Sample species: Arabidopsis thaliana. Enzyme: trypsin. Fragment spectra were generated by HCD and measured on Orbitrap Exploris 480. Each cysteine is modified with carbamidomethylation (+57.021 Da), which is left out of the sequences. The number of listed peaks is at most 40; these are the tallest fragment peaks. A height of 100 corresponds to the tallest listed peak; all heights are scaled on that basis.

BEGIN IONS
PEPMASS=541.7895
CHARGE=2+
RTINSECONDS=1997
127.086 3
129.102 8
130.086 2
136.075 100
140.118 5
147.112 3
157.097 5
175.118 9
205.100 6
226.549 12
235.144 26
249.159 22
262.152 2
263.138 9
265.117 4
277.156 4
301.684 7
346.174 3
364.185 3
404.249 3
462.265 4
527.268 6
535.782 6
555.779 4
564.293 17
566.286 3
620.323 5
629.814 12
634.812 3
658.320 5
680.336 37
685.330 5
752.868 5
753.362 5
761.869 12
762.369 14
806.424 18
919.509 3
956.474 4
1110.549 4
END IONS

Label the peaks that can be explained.
  129.102 y1-H2O
  130.086 y1-NH3
  136.075 immonium Y
  147.112 y1
  249.159 a2
  277.156 b2
  346.174 b3-H2O
  364.185 b3
  404.249 y4
  620.323 y6
  806.424 y8
  919.509 y9

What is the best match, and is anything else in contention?
YLSVTDGTVK
Confidence: very high